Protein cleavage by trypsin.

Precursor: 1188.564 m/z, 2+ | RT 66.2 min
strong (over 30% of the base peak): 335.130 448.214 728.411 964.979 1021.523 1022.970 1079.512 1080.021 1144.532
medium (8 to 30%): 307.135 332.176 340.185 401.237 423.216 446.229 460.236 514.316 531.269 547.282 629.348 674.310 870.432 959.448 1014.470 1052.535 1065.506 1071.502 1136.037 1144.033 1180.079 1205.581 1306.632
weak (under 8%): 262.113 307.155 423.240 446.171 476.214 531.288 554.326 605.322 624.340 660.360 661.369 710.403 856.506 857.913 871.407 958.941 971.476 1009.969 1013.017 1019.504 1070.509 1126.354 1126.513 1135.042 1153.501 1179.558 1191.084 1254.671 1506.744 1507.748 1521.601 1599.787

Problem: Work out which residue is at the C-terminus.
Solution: The residue is alanine (A).

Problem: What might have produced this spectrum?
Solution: SSILLDVKPWDDETDMAQLEA - 99%

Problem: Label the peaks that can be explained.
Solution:
| m/z | ion |
|---|---|
| 332.18 | y3 |
| 401.24 | b4 |
| 460.24 | y4 |
| 514.32 | b5 |
| 531.27 | y5 |
| 629.35 | b6 |
| 710.40 | b7-H2O |
| 728.41 | b7 |
| 856.51 | b8 |
| 857.91 | b15 2+ |
| 958.94 | b17 2+ |
| 959.45 | b17 2+ M+1 |
| 1014.47 | b18-NH3 2+ |
| 1022.97 | b18 2+ |
| 1070.51 | b19-H2O 2+ |
| 1079.51 | b19 2+ |
| 1080.02 | b19 2+ M+1 |
| 1135.04 | b20-H2O 2+ |
| 1136.04 | y20-H2O 2+ |
| 1144.03 | b20 2+ |
| 1144.53 | b20 2+ M+1 |
| 1179.56 | prec-H2O 2+ |
| 1254.67 | b11 |
| 1599.79 | b14 |

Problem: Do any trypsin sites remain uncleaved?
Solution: No missed cleavages.

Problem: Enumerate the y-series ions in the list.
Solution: y3, y4 and y5.

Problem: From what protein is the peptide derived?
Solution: Elongation factor 1-delta (EEF1D, P29692), residues 196 to 216.

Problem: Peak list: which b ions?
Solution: b4, b5, b6, b7, b8, b11, b14, b15, b17, b18, b19 and b20.